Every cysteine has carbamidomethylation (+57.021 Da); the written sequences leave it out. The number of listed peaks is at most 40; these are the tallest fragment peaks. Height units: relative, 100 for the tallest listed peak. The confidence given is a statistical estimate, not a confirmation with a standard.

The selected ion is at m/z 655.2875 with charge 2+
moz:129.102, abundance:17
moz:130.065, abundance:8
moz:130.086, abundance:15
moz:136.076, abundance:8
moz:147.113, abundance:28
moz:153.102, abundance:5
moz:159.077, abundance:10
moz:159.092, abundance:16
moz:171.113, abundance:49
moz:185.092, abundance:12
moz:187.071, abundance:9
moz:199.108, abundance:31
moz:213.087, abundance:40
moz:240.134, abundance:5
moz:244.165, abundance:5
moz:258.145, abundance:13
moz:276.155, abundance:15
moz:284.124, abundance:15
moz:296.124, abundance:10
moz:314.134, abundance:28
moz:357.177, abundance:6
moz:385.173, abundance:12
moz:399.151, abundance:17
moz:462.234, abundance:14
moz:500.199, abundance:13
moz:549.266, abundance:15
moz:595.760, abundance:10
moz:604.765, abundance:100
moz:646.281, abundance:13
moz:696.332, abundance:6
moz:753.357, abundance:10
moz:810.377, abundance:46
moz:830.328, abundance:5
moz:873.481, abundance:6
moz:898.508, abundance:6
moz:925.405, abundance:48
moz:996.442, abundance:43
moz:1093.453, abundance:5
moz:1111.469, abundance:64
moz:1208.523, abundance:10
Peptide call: TPDADGGFSWEK, 99%
Modifications: none | Formula: C58H80N14O21 | Monoisotopic mass: 1308.5622 Da | Mass error: -1.4 ppm | Explained intensity: 94% | Backbone bonds with an ion: 11 of 11 | Measured neutral mass: 1308.560 Da
Peak annotations: {"604.77": "y11++", "1111.47": "y10", "171.11": "a2", "925.41": "y8", "810.38": "y7", "996.44": "y9", "213.09": "int. PD", "199.11": "b2", "147.11": "y1", "314.13": "b3", "399.15": "int. PDAD", "129.10": "y1-H2O", "159.09": "Imm-W", "276.16": "y2", "549.27": "y4", "130.09": "y1-NH3", "284.12": "int. PDA", "462.23": "y3", "258.15": "y2-H2O", "646.28": "precursor-H2O++", "500.20": "b5", "385.17": "b4", "185.09": "int. PD-CO", "595.76": "y11-H2O++", "1208.52": "y11", "159.08": "int. DA-CO", "296.12": "b3-H2O", "753.36": "y6", "187.07": "int. DA", "696.33": "y5", "357.18": "a4", "1093.45": "y10-H2O", "830.33": "b9-H2O"}

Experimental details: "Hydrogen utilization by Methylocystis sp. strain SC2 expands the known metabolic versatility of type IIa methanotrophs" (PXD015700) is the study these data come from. Sampled organism(s): Methylocystis hydrogenophila. Sample details: strain: SC2; material: cells. The sample was digested using trypsin. Instrument of acquisition: Q Exactive.